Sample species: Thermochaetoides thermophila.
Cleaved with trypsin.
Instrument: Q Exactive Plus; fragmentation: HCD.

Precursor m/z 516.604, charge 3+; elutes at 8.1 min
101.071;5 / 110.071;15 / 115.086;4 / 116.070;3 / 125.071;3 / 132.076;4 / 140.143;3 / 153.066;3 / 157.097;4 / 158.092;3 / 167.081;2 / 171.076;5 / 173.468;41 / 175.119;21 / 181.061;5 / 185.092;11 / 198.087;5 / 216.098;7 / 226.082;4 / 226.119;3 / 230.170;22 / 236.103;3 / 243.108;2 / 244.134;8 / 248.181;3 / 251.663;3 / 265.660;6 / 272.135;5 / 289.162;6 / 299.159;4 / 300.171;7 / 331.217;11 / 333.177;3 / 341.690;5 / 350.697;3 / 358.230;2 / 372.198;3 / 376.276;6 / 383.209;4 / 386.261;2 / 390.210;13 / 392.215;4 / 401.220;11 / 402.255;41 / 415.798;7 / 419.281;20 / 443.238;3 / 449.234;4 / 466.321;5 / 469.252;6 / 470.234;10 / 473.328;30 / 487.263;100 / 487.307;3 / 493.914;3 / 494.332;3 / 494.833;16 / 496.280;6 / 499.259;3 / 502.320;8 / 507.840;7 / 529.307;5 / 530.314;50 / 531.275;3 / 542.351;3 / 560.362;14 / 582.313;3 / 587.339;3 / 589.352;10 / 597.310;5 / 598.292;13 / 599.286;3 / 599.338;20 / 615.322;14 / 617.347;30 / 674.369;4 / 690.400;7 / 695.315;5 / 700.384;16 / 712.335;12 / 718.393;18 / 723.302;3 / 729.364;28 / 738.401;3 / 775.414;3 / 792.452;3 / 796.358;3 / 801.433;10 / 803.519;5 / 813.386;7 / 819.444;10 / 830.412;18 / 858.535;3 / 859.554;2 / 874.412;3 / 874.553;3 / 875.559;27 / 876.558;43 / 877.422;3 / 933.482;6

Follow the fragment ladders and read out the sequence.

The precursor has m/z 516.604 and charge 3+, which gives a neutral mass of 1546.790 Da.

y series | from C-terminus | start H2O + H+ (19.018):
y1 175.119: +156.101 = R
y2 289.162: +114.043 = N
y3 390.210: +101.048 = T
y4 487.263: +97.053 = P
y5 615.322: +128.059 = Q
y6 729.364: +114.042 = N
y7 830.412: +101.048 = T
What is left from the last y ion to MH+: 717.39 = a gap (residues unknown)

b ladder, read from the N-terminal end, beginning with a proton (1.007):
b1 331.217: +330.210 = T with the terminal +229.16
b2 402.255: +71.038 = A
b3 530.314: +128.059 = Q
b4 617.347: +87.033 = S
b5 718.393: +101.046 = T
b6 819.444: +101.051 = T
b7 933.482: +114.038 = N

Calculated mass 1546.790 Da; matched peptide (tmt)-TAQSTTNQPTNR.

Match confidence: 0.99
What each peak is:
imm(Q): 101.071
y1-NH3: 158.092
y1: 175.119
internal QS-H2O: 198.087
internal QS: 216.098
internal QP: 226.119
tag ion: 230.170
internal NQ: 243.108
y4 2+: 244.134
y2-NH3: 272.135
y2: 289.162
y5-H2O 2+: 299.159
b1: 331.217
y3-H2O: 372.198
y3: 390.210
b2: 402.255
y4-H2O: 469.252
y4-NH3: 470.234
y4: 487.263
a3: 502.320
b3: 530.314
a4: 589.352
y5-H2O: 597.310
y5-NH3: 598.292
b4-H2O: 599.338
y5: 615.322
b4: 617.347
a5: 690.400
b5-H2O: 700.384
y6-NH3: 712.335
b5: 718.393
y6: 729.364
b6-H2O: 801.433
y7-NH3: 813.386
b6: 819.444
y7: 830.412
b7: 933.482